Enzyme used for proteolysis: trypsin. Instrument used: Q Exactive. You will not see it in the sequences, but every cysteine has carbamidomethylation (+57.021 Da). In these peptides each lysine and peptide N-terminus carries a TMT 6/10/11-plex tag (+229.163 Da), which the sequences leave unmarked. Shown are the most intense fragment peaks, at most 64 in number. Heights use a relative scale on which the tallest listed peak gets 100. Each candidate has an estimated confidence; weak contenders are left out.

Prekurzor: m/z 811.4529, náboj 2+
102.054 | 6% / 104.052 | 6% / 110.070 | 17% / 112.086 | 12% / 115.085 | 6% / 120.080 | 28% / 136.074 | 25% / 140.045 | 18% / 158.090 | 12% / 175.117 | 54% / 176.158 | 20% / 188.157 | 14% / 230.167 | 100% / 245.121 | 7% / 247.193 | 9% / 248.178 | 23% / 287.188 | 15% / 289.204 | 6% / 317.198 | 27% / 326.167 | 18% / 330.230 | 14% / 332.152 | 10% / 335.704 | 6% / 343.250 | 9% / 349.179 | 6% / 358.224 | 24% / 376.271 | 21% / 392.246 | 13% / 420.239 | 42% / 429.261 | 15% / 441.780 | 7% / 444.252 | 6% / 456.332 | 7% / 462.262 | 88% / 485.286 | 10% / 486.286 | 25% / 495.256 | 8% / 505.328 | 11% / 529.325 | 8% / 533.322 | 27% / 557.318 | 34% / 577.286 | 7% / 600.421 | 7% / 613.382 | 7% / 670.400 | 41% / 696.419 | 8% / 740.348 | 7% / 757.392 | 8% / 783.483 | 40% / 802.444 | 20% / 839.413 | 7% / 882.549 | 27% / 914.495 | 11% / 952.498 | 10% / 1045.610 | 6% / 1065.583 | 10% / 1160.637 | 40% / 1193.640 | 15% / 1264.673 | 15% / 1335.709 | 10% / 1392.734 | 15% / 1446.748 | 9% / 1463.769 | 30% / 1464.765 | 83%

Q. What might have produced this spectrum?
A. GAAGALLVYDISSR
Estimated confidence: 99%
Lower-ranked matches: -

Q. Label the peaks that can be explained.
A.
- 230.167: cleaved tag
- 462.262: y4
- 175.117: y1
- 670.400: b6
- 1160.637: b10
- 783.483: b7
- 557.318: b5
- 882.549: b8
- 136.074: Y immonium
- 486.286: b4
- 358.224: b2
- 802.444: p-H2O(2+)
- 1193.640: y11
- 287.188: b1
- 429.261: b3
- 1264.673: y12
- 330.230: a2
- 112.086: R-NH3 immonium
- 158.090: y1-NH3
- 332.152: y3-NH3
- 952.498: y8
- 1335.709: y13
- 1065.583: y9
- 529.325: a5
- 577.286: y5
- 839.413: y7
- 740.348: y6
- 245.121: y2-NH3
- 1045.610: b9
- 444.252: y4-H2O
- 349.179: y3

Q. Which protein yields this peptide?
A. small monomeric GTPase (NEMVEDRAFT_v1g236786, A7RZT6), residues 80 to 93.

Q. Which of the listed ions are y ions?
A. y1, y3, y4, y5, y6, y7, y8, y9, y11, y12 and y13.

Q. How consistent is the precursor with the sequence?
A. By calculation the m/z is 811.4592, which means an error of -7.7 ppm.

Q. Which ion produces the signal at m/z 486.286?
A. m/z 486.286, ion b4, the first 4 residues (GAAG), charge 1+.